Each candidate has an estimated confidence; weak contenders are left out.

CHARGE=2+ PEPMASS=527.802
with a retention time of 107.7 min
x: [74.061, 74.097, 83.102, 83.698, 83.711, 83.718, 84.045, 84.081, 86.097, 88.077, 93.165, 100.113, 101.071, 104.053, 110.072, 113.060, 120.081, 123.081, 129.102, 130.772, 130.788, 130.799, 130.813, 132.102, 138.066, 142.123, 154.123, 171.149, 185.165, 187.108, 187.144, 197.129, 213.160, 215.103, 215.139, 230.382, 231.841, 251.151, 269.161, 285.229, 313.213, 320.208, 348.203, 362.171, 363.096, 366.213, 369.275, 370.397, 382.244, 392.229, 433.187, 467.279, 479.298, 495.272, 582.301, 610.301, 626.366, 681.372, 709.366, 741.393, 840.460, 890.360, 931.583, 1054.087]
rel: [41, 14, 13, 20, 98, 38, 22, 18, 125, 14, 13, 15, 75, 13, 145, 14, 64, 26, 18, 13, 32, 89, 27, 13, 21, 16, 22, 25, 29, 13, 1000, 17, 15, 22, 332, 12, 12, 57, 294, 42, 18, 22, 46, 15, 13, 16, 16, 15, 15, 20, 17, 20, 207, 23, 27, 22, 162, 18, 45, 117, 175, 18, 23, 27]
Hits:
  TLVDFPLHL | 0.99
Mods: none; Molecular formula: C51H79N11O13; Cleavages seen: 7 of 8; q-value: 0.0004; From protein: MAP kinase-activating death domain protein (MADD, Q8WXG6); Protein positions: 291-299; Measured neutral mass: 1053.589 Da
Labelled peaks: y(1) 132.102 | y(2) 269.161 | y(3) 382.244 | y(4) 479.298 | y(5) 626.366 | y(6) 741.393 | y(7) 840.460 | b(2) 215.139 | y(2)-H2O 251.151 | b(2)-H2O 197.129 | a(1) 74.061 | a(2) 187.144 | LV-CO internal 185.165 | VD-CO internal 187.108 | LV internal 213.160 | VD internal 215.103 | PLH internal 348.203 | VDF internal 362.171 | FPLH internal 495.272 | Imm-L/I 86.097 | Imm-H 110.072 | Imm-F 120.081

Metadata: The sample was prepared from Homo sapiens. Sample details: material: leukemic blasts; clinical group: acute myeloid leukemia; extract: MHC class I peptides. Peptides analyzed as is, no protease digest. For these measurements the instrument was Q Exactive HF.